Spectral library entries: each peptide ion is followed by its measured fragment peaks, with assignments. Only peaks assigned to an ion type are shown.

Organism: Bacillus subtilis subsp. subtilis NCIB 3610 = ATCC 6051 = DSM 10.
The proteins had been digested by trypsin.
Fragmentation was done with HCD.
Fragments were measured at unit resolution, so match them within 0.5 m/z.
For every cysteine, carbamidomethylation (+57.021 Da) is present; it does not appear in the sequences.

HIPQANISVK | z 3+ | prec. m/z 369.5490
* 223.15	53.6 = a2
* 228.16	9.9 = y2-H2O
* 238.67	9.4 = b4++
* 246.19	16.9 = y2
* 251.21	100.0 = b2
* 333.17	34.7 = y3
* 446.20	18.1 = y4
* 476.21	23.1 = b4
* 547.14	5.9 = b5
* 560.19	14.2 = y5
* 561.21	5.2 = y5 M+1
* 614.31	5.0 = y6-NH3
* 631.21	10.5 = y6
Confidence: 99%

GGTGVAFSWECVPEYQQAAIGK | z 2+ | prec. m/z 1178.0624
* 204.12	37.6 = y2
* 255.13	18.1 = b4-H2O
* 273.20	16.7 = b4
* 317.25	27.1 = y3
* 344.20	24.0 = a5
* 354.12	18.3 = b5-H2O
* 372.23	18.0 = b5
* 388.30	33.3 = y4
* 389.23	12.1 = y4 M+1
* 415.26	17.9 = a6
* 425.23	27.5 = b6-H2O
* 459.17	21.8 = y5
* 587.42	29.9 = y6
* 659.28	12.3 = b8-H2O
* 845.35	12.9 = b9-H2O
* 878.37	13.5 = y8
* 1104.46	100.0 = y10
Confidence: 99%